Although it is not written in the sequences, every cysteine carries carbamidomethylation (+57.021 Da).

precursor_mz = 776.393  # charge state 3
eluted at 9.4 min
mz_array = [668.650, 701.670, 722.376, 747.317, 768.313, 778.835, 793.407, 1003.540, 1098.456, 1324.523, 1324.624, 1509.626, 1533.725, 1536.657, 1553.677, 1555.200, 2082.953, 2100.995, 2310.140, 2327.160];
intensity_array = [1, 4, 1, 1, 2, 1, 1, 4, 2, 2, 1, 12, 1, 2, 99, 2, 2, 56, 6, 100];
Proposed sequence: LLPEHDVAYDGNPLAQQHGPR [0.60]
Measured neutral mass: 2326.157 Da
Peak identities: 668.650 is y18+++, 722.376 is y6, 793.407 is y7, 1003.540 is y9, 1324.624 is b12, 2082.953 is y19-H2O, 2100.995 is y19, 2327.160 is prec

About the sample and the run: Source species: Escherichia coli. Recorded for this sample: material: affinity-purified GFP-mCherry reporter protein; extract: trypsin and chymotrypsin digest. The peptides come from proteins digested with trypsin. Mass spectrometer used: timsTOF Pro.